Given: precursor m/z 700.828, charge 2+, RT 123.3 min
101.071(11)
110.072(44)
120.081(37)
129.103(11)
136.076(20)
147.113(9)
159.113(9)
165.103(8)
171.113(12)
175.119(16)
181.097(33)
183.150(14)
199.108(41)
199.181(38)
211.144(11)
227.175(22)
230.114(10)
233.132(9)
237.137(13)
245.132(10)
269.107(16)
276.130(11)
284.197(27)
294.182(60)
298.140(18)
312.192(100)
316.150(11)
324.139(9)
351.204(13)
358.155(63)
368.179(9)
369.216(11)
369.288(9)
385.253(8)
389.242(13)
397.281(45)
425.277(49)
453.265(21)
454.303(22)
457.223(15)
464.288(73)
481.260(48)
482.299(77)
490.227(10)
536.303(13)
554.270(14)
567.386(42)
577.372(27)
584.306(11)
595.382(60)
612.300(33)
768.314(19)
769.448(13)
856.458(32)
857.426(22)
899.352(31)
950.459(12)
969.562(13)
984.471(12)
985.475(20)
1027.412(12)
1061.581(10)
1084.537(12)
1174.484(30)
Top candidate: LIFQMYDEGER (0.90)
PTMs: none | Theoretical neutral mass: 1399.6442 Da | Explained intensity: 16% | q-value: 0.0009 | Observed mass: 1399.641 Da | Order not fixed by the main ion series: Y6-D7, E8-E10
Fragment matches:
| m/z | ion |
|---|---|
| 101.071 | imm(Q) |
| 120.081 | imm(F) |
| 136.076 | imm(Y) |
| 175.119 | y1 |
| 199.181 | a2 |
| 227.175 | b2 |
| 490.227 | y4 |
| 768.314 | y6 |
| 899.352 | y7 |
| 1027.412 | y8 |
| 1174.484 | y9 |

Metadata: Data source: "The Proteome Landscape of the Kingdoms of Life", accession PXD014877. Sample conditions: organism: Gallus gallus; fraction: high-pH fraction 7. Cleavage enzyme: trypsin. Fragment spectra were generated by HCD and measured on Q Exactive.